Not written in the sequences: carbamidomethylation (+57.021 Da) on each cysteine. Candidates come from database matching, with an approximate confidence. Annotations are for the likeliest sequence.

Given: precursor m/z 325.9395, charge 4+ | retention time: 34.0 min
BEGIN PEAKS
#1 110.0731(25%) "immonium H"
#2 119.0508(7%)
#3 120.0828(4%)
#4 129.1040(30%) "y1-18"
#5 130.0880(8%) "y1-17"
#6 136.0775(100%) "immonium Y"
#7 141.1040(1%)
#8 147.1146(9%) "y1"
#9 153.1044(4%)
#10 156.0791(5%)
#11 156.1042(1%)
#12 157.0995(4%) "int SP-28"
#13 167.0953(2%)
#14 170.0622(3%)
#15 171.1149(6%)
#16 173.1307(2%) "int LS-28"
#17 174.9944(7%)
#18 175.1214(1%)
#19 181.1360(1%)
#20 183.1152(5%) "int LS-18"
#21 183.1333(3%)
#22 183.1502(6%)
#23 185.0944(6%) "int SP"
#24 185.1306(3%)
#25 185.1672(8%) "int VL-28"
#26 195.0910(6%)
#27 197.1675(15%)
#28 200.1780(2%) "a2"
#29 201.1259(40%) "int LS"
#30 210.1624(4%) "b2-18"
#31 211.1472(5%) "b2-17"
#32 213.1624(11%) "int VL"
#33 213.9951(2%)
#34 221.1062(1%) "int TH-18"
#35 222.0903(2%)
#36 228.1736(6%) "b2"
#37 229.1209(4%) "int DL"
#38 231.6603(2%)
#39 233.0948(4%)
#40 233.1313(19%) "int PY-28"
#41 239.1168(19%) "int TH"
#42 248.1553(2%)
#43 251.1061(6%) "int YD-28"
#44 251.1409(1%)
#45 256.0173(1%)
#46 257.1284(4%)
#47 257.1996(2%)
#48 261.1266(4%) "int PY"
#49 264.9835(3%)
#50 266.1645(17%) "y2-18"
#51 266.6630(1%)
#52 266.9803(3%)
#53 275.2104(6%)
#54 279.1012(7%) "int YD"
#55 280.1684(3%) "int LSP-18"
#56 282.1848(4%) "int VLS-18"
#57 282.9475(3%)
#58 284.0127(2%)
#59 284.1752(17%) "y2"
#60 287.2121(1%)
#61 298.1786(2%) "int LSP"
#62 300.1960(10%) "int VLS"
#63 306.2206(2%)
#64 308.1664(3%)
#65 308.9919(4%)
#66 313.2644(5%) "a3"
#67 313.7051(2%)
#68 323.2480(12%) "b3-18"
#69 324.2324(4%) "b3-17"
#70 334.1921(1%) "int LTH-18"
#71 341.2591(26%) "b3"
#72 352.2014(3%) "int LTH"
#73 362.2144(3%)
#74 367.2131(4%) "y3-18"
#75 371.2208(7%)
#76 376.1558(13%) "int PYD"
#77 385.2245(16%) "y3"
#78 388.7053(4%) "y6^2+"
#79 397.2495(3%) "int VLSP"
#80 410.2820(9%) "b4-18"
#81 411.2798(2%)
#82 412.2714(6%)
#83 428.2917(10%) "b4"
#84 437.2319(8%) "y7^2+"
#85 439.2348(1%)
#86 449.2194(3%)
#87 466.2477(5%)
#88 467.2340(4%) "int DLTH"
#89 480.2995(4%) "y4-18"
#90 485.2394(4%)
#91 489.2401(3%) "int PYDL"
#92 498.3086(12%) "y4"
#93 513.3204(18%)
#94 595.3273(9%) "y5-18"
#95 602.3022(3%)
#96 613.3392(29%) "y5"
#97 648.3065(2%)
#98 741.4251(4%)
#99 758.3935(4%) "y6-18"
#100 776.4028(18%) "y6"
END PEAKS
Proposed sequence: KVLSPYDLTHK - 99%
PTMs: none | Formula: C60H97N15O17 | Precursor error: +7.8 ppm | Explained intensity: 76% | From protein: Large ribosomal subunit protein uL16m (MRPL16, Q9NX20) | Protein positions: 228-238 | Species: Homo sapiens | Order not shown by the fragments: K1-V2

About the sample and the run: Organism: Homo sapiens. Digestion was done with trypsin. The spectra were recorded with HCD fragmentation.